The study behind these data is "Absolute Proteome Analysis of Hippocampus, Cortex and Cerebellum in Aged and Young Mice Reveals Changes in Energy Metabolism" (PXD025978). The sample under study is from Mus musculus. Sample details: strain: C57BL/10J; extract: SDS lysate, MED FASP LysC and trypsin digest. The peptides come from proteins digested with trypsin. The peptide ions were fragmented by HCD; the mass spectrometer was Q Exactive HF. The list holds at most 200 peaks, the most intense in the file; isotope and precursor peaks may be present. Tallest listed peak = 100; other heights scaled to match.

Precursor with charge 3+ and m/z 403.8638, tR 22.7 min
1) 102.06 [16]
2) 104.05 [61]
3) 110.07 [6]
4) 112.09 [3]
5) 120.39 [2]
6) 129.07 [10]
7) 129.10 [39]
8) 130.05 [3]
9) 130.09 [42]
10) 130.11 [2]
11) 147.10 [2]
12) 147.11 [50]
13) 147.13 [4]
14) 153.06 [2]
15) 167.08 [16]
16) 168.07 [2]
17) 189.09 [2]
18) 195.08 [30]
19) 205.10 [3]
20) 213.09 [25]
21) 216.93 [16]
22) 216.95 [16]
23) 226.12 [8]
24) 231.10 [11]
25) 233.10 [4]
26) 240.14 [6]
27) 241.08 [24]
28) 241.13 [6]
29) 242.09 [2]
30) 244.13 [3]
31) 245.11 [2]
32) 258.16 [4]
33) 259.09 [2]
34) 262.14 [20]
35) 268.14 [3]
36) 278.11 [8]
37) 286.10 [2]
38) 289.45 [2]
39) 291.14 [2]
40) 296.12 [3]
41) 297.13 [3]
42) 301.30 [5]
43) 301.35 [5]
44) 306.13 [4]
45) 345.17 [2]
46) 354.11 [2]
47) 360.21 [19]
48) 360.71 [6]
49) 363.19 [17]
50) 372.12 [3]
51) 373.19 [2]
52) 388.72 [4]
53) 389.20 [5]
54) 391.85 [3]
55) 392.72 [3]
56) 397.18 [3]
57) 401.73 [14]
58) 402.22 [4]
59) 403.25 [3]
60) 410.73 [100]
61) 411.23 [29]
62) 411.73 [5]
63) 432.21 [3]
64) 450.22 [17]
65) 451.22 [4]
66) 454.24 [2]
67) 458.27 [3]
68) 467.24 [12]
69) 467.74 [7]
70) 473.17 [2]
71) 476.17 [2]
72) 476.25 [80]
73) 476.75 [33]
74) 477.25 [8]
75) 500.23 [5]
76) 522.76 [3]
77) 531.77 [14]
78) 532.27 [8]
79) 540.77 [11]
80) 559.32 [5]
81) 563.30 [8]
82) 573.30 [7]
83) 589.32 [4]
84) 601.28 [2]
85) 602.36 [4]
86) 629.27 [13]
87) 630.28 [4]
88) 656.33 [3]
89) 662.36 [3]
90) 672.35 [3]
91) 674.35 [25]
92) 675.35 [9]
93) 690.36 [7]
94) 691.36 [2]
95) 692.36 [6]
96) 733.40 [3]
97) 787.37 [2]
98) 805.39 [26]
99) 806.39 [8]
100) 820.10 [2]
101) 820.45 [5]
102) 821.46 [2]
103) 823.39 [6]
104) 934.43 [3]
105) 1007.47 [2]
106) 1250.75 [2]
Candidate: EEMTRLSTDK
Match confidence: firm
Other contenders: -
Modifications: none; Elemental formula: C48H84N14O20S; Calculated monoisotopic mass: 1208.5707 Da; Mass error: -0.9 ppm; Bonds covered: 9 of 9; Species: Mus musculus
Identified fragments:
y7(2+) 410.73
y8(2+) 476.25
immonium M 104.05
y1 147.11
y1-NH3 130.09
y1-H2O 129.10
y8(2+) M+1 476.75
y7(2+) M+1 411.23
b2-H2O 241.08
y2 262.14
y6(2+) 360.21
y4 450.22
y3 363.19
a1 102.06
y7-H2O(2+) 401.73
y9-H2O(2+) 531.77
b5-H2O 629.27
y8-H2O(2+) 467.24
a2 231.10
y9(2+) 540.77
y5 563.30
y8(2+) M+2 477.25
y9-H2O(2+) M+1 532.27
y8-H2O(2+) M+1 467.74
int(TR-H2O) 240.14
y6(2+) M+1 360.71
y7(2+) M+2 411.73
y7 820.45
int(MTR) 389.20
int(TR) 258.16
int(MT) 233.10
y4 M+1 451.22
y2-H2O 244.13
b3-H2O 372.12
y4-H2O 432.21
int(MT-CO) 205.10
immonium R-NH3 112.09
b2 259.09
int(ST) 189.09
b2-H2O M+1 242.09
b4-H2O 473.17
y2-NH3 245.11
y1-H2O M+1 130.11
y3-H2O 345.17